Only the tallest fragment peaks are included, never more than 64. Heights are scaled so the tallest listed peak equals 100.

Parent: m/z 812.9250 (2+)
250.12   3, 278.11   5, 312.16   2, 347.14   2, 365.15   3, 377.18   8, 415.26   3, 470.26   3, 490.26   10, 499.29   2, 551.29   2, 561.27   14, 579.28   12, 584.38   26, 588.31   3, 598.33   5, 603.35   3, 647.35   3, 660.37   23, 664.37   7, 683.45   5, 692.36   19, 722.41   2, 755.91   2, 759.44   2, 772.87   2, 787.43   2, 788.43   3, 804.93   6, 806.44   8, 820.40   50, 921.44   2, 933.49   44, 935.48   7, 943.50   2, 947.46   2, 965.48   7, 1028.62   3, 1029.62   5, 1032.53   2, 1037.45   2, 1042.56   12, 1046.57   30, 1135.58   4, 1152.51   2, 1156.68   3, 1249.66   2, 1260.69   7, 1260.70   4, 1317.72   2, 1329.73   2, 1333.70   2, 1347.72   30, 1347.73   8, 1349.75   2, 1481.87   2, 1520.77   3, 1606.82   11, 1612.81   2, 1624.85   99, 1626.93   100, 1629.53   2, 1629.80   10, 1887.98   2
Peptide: NYSK[hydroxyisobutyryl]LLC[Carbamidomethyl]GLLSDR
Confidence in the match: highly likely
Formula: C70H117N19O23S
Monoisotopic mass: 1623.8290 Da
Mass error: +3.9 ppm
Matched intensity: 56%
Backbone bonds with an ion: 10 of 12
Order not fixed by the main ion series: S11-R13
Ions assigned: precursor+ 1624.85 | y7+ 820.40 | y8+ 933.49 | y9+ 1046.57 | y6+ 660.37 | b5+ 692.36 | b4-H2O+ 561.27 | b4+ 579.28 | y4+ 490.26 | y3+ 377.18 | y11+ 1347.73 | a5+ 664.37 | b7+ 965.48 | b2+ 278.11 | b9+ 1135.58 | y10+ 1260.70 | a2+ 250.12 | b3+ 365.15 | y5+ 603.35 | b6-NH3+ 788.43 | internal-SK[hydroxyisobutyryl]L 415.26 | y11-H2O+ 1329.73 | b6-H2O+ 787.43 | y12++ 755.91 | b7-H2O+ 947.46 | b3-H2O+ 347.14

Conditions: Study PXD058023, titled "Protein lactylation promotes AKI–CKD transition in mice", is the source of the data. Organism of origin: Mus musculus. Experimental condition: material: kidney. The protease here was trypsin. The instrument was timsTOF Pro. Note that fragments of known charge are reported as if singly charged.